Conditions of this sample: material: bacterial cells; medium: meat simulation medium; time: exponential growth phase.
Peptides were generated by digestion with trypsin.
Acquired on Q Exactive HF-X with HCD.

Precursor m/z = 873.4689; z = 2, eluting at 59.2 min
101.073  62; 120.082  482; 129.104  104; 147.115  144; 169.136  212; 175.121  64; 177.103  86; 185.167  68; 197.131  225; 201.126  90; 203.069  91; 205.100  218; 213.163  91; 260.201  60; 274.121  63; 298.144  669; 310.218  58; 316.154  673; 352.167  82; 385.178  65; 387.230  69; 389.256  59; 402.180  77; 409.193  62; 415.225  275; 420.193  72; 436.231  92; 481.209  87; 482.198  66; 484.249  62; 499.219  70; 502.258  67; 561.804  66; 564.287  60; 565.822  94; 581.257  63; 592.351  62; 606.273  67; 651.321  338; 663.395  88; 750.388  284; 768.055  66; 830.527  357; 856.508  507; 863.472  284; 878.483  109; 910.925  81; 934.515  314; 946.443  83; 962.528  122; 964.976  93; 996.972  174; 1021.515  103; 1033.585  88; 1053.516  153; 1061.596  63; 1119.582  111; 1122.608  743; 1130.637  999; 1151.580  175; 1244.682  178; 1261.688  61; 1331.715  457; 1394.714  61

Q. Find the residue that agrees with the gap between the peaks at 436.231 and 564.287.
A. The difference is 128.056, which corresponds to glutamine (Q), residue mass 128.059.

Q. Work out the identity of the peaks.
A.
ion	m/z
y1	147.115
y4	436.231
y5	564.287
y6	651.321
y7	750.388
y8	863.472
y9	934.515
y10	1033.585
y11	1130.637
y11²⁺	565.822
y12	1244.682
y13	1331.715
b2	203.069
b3	316.154
b4	415.225
b5	502.258
y1-H2O	129.104
y2-NH3	201.126
b3-H2O	298.144
b5-H2O	484.249
a4	387.230
int. PV-CO	169.136
int. LV-CO	185.167
int. PV	197.131
int. LV	213.163
imm Q	101.073

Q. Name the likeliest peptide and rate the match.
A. DSLVSNPVALVSQSMAK
Estimated probability: 99%
Likely co-fragmented peptide: GFFGSQPFSQANAFLK (2+), giving b2 205.100, y2 260.201, b3 352.167, b4 409.193, y5 592.351, y6 663.395, y8 878.483, y10 1122.608, y13 1394.714